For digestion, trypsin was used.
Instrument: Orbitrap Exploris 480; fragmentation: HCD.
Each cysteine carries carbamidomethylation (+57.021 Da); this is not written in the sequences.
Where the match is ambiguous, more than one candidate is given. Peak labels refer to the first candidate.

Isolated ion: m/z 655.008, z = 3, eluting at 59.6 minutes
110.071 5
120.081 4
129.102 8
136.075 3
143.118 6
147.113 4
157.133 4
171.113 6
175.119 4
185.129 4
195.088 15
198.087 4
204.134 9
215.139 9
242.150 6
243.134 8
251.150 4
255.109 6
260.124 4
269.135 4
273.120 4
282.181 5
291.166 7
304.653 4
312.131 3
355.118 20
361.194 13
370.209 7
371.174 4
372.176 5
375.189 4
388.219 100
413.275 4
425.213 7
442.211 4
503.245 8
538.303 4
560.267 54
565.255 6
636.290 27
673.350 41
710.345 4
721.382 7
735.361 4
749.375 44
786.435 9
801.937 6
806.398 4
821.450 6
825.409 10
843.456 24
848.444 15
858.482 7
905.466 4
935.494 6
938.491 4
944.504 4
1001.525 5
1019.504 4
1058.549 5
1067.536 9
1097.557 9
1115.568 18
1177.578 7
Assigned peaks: immonium H (110.071), y1-H2O (129.102), int GL-CO (143.118), y1 (147.113), int IA-CO (157.133), int GL (171.113), int IA (185.129), b2 (195.088), y2 (204.134), int GGGT (273.120), int PIA (282.181), y3 (291.166), b3 (355.118), y4-H2O (370.209), int CPI (371.174), b7(2+) (375.189), y4 (388.219), int CPIA (442.211), y5 (503.245), y6 (560.267), b5 (565.255), b6 (636.290), y7 (673.350), a7 (721.382), b7 (749.375), y8 (786.435), y9 (843.456), b8 (848.444), b9 (905.466), y10 (944.504), y11 (1001.525), b11 (1019.504), y12 (1058.549), y13-H2O (1097.557), y13 (1115.568), b13 (1177.578)
Candidate peptides: {"GHCPIALVGGGTGLIGDPSGK": "99%"}
Mods: only the fixed ones | Elemental formula: C84H139N25O27S | Monoisotopic mass: 1961.9993 Da | Explained intensity: 77% | Cleavages seen: 18 of 20 | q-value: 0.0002 | Observed mass: 1962.002 Da